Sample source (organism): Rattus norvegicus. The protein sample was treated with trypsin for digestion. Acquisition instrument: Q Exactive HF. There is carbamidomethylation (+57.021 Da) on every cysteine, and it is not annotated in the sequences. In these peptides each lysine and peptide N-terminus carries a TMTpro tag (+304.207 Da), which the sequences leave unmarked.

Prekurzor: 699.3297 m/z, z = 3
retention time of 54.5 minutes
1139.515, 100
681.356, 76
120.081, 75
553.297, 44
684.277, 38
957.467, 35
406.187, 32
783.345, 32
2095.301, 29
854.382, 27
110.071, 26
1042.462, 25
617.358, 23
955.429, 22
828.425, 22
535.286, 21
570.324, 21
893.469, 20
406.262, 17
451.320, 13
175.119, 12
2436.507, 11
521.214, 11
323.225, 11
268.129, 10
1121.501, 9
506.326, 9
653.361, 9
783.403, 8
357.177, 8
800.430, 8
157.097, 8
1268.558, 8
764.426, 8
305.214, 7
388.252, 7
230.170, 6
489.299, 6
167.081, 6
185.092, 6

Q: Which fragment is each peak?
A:
- y1, 175.12
- y3, 406.19
- y4, 521.21
- y5, 684.28
- y6, 783.35
- y7, 854.38
- y8, 955.43
- y9, 1042.46
- y10, 1139.52
- y11, 1268.56
- b1, 406.26
- b2, 553.30
- b3, 681.36
- b4, 828.43
- b5, 957.47
- y10-H2O, 1121.50
- b2-CH4SO, 489.30
- b2-H2O, 535.29
- b3-CH4SO, 617.36
- b4-CH4SO, 764.43
- b5-CH4SO, 893.47
- a3, 653.36
- a4, 800.43
- int PS-CO, 157.10
- int PS-H2O, 167.08
- int PS, 185.09
- int PSTA, 357.18
- F immonium, 120.08
- intact tag, 305.21

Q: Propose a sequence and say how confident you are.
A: TM(+15.99)QFEPSTAVYDACR (99%)